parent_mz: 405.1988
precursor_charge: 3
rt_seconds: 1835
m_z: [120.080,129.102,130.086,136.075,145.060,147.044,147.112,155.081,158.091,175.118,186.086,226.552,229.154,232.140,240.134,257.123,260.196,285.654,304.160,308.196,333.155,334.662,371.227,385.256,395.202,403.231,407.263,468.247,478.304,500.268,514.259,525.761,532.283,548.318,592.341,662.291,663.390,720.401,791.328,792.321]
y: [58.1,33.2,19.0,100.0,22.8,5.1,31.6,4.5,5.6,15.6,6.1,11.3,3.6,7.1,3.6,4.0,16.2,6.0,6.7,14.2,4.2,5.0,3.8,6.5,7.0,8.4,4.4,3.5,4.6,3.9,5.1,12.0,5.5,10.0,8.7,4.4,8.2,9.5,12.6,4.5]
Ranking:
1. YDRNFEELK (0.98)
Elemental formula: C54H80N14O18
Monoisotopic mass: 1212.5775 Da
Intensity explained: 56%
Backbone bonds with an ion: 4 of 8
Taxon: Fervidobacterium pennivorans
Observed mass: 1212.575 Da
Residues the ladder does not order: R3-E7
Ions assigned: 120.080 imm F, 129.102 y1-H2O, 130.086 y1-NH3, 136.075 imm Y, 147.112 y1, 260.196 y2, 371.227 y3-H2O, 468.247 y7++, 500.268 y4-H2O, 525.761 y8++

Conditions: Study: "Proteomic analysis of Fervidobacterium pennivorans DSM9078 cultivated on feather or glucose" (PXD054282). The origin of the sample is Fervidobacterium pennivorans DSM 9078. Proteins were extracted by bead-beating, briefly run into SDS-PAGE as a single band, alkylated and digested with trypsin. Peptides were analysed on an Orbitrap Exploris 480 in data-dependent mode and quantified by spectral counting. Conditions of this sample: strain: DSM 9078; genome: CP003260. Protein cleavage by trypsin. The instrument was Orbitrap Exploris 480.